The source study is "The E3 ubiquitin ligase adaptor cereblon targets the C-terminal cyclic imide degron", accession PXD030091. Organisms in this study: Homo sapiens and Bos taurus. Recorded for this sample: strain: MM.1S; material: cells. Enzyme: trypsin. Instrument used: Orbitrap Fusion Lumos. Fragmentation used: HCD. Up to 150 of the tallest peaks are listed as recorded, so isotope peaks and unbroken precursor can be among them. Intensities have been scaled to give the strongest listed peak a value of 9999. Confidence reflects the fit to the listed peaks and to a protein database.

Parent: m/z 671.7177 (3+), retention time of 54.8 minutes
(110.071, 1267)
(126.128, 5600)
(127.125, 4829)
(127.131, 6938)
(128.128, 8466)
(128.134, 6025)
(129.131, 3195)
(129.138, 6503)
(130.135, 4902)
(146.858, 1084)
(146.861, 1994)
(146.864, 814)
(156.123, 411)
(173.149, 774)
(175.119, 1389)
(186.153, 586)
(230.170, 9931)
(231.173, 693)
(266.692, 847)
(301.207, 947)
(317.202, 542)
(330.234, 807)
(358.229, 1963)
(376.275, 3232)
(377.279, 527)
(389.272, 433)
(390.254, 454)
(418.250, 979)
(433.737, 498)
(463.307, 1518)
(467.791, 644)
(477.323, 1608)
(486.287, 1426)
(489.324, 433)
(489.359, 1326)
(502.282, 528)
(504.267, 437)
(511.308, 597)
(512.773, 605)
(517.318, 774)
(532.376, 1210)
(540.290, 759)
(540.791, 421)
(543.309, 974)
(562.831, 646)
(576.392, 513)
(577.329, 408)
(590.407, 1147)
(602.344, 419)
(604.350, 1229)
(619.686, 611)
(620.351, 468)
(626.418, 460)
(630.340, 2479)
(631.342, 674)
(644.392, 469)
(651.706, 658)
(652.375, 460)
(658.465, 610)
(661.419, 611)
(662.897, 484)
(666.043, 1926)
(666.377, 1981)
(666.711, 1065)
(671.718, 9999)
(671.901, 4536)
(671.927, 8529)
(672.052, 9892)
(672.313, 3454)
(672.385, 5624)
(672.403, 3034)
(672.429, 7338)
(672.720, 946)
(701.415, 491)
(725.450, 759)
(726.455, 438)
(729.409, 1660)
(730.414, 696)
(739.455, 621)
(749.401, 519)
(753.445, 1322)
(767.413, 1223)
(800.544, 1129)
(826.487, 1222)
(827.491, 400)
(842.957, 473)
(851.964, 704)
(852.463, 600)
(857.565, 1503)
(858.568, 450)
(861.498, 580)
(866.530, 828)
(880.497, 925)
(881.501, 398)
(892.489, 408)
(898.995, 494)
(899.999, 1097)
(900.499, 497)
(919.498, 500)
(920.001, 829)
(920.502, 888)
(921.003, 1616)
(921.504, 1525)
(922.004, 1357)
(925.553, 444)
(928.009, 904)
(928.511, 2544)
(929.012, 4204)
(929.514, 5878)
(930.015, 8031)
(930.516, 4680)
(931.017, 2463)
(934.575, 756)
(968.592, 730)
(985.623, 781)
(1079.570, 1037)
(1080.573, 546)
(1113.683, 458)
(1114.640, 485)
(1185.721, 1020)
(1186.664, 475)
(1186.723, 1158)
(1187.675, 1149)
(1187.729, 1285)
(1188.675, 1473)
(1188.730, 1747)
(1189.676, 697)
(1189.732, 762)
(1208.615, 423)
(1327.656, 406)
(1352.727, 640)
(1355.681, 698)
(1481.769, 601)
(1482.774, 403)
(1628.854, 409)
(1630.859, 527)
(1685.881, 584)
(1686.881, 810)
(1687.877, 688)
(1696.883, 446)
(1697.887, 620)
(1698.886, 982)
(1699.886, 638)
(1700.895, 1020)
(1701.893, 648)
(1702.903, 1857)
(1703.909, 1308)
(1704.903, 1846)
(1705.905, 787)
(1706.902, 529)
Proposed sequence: (tmt)-AK(tmt)FESMAEEK(tmt)R
Confidence: strong, 90%
Alternatives: n/a
Elemental formula: C80[13C]12H152N19[15N]3O25S
Mass error: -1.0 ppm
Share of listed intensity explained: 42%
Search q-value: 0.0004
Order not fixed by the main ion series: A7-E8
Peak annotations:
- 671.718: precursor³⁺
- 230.170: whole tag
- 672.052: precursor³⁺ isotope
- 128.128: reporter
- 127.131: reporter
- 129.138: reporter
- 128.134: reporter
- 672.385: precursor³⁺ 2nd isotope
- 126.128: reporter
- 130.135: reporter
- 127.125: reporter
- 129.131: reporter
- 666.377: precursor-NH3³⁺ isotope
- 666.043: precursor-NH3³⁺
- 175.119: y1
- 532.376: y2
- 666.711: precursor-NH3³⁺ 2nd isotope
- 1079.570: y7
- 301.207: b1
- 672.720: precursor³⁺ 3rd isotope
- 266.692: y2²⁺
- 540.290: y7²⁺
- 934.575: b4
- 1355.681: y9
- 231.173: whole tag isotope
- 467.791: b4²⁺
- 1352.727: b8
- 661.419: y3
- 658.465: b2
- 1481.769: b9
- 511.308: b5²⁺
- 861.498: y5
- 1080.573: y7 isotope
- 644.392: y3-NH3
- 1208.615: y8
- 540.791: y7²⁺ isotope
- 1482.774: b9 isotope